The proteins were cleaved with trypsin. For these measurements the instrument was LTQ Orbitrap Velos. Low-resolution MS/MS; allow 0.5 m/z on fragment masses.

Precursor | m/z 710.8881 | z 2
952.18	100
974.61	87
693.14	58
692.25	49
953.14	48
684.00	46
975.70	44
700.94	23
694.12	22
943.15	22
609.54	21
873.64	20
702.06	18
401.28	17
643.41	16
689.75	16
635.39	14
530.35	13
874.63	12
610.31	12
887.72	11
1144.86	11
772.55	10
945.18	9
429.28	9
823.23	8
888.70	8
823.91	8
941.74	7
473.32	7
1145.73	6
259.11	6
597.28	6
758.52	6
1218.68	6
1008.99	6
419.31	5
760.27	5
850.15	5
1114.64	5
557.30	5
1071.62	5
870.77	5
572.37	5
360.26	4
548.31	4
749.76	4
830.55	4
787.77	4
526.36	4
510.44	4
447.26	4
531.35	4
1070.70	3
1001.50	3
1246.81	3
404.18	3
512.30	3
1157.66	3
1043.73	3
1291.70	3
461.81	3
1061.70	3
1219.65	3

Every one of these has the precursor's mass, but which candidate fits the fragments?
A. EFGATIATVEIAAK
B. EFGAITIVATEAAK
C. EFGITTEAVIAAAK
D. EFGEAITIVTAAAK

C, sequence EFGITTEAVIAAAK. Matched fragment ions of the b and y series: 5 for A, 5 for B, 12 for C and 6 for D.

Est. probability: 99%
Assignments: 974.61 (y10), 975.70 (y10 isotope), 873.64 (y9), 643.41 (y7), 530.35 (b5-H2O), 874.63 (y9 isotope), 1144.86 (y12), 772.55 (y8), 429.28 (b4-H2O), 473.32 (y5), 1145.73 (y12 isotope), 259.11 (b2-H2O), 419.31 (a4), 1114.64 (b11-H2O), 572.37 (y6), 360.26 (y4), 548.31 (b5), 447.26 (b4), 531.35 (b5-H2O isotope), 1070.70 (y11-NH3), 1246.81 (a13), 1043.73 (b10-H2O), 1291.70 (y13), 1061.70 (b10)